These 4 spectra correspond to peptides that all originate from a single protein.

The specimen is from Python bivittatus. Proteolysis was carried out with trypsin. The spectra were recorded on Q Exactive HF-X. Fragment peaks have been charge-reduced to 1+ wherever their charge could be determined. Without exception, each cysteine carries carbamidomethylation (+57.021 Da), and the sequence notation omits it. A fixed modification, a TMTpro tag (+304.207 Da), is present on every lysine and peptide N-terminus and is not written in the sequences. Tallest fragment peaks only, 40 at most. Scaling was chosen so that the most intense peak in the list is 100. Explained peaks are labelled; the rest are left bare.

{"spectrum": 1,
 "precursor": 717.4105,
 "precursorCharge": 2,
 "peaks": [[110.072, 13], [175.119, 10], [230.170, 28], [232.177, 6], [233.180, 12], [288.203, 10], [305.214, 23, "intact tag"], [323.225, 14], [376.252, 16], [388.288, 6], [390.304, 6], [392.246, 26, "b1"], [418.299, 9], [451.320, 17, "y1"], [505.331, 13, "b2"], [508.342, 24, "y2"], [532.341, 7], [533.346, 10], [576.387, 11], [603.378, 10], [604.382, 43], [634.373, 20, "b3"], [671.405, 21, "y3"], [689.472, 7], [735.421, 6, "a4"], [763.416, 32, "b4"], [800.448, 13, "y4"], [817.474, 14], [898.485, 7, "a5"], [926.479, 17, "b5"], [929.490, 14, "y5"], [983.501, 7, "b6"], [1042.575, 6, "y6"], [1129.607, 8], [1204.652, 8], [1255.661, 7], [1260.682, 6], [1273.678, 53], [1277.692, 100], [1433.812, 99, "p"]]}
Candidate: SIEEYGK 99%

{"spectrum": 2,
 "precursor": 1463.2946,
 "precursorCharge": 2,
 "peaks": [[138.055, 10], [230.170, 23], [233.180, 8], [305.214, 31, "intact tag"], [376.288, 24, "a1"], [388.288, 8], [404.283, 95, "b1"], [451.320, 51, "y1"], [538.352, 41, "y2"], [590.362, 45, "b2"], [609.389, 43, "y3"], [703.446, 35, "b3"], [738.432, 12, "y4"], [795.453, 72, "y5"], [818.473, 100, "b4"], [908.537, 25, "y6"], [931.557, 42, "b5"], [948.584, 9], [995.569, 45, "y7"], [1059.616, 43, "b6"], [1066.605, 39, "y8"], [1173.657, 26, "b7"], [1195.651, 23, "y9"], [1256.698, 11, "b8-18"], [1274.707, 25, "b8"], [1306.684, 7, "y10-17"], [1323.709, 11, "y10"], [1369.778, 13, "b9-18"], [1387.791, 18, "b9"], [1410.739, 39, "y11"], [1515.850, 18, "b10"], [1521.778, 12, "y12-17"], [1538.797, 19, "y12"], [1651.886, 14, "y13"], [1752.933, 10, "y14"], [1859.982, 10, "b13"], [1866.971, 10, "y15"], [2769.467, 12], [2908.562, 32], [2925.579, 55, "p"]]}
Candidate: VWLDLQNTLQSQEASLGEASK 99%

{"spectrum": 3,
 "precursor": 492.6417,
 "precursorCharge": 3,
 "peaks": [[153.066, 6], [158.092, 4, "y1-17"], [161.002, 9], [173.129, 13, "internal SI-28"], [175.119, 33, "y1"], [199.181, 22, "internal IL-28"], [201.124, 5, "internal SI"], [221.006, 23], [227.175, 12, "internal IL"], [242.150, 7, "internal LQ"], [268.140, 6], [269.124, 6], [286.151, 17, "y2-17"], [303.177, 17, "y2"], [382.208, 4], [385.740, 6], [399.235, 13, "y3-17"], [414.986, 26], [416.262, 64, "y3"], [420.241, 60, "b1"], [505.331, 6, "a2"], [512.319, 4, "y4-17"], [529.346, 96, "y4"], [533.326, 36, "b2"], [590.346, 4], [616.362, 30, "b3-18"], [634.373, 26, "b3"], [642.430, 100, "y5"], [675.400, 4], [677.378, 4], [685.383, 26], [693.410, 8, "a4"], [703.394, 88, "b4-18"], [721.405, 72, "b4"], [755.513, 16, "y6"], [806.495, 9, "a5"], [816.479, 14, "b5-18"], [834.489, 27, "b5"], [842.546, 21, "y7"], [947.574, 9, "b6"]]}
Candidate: DLTSILILQR 99%

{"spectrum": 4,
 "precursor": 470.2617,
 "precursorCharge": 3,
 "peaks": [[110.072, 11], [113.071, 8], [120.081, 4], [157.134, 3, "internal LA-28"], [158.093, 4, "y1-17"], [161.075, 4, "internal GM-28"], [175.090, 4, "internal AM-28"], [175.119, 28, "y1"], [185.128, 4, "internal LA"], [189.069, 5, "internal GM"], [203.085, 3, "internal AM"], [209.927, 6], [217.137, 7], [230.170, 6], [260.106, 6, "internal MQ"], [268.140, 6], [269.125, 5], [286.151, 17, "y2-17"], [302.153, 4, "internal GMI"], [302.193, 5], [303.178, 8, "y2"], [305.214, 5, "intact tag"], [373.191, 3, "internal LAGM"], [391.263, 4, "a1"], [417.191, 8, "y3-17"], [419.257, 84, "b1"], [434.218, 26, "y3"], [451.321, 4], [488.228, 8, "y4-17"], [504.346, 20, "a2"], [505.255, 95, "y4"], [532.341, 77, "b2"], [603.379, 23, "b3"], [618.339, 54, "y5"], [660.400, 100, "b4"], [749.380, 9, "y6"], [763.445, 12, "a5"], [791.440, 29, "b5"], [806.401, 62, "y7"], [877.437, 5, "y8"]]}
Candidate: NLAGMIAMQR 99%

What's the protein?
Spectrin beta chain, erythrocytic-like (LOC103067093, A0A9F2WA83).